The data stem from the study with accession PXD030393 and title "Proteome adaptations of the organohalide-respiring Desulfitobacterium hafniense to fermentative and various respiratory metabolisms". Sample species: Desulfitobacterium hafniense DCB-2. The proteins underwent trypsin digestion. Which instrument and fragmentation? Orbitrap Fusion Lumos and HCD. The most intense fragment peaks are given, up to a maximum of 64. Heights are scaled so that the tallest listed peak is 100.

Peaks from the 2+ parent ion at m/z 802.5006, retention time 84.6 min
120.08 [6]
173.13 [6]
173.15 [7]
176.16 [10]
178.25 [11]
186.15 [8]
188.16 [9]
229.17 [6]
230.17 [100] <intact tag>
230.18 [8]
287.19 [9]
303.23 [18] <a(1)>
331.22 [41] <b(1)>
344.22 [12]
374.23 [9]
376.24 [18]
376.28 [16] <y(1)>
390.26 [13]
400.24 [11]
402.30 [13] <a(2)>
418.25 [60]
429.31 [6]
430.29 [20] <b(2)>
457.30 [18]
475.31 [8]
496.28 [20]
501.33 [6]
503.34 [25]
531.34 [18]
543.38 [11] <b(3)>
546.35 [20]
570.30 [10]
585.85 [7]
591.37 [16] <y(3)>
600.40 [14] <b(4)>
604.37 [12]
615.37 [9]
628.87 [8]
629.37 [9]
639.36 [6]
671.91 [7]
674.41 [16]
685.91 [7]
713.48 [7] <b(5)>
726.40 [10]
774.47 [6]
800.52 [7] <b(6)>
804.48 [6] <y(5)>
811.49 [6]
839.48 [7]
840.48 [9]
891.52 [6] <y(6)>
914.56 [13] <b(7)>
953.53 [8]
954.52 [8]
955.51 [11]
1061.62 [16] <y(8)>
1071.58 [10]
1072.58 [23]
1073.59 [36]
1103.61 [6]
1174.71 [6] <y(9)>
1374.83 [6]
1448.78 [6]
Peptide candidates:
1. (tmt)-TVLGLSNVSQK(tmt) 99%
Explained intensity: 35%
Cleavages seen: 9 of 10
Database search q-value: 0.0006
Source protein: Dihydropteroate synthase DHPS (Dhaf_2792, B8FX97)
Location: 195-205
Organism: Desulfitobacterium hafniense
Measured neutral mass: 1602.987 Da
Residues the ladder does not order: S9-Q10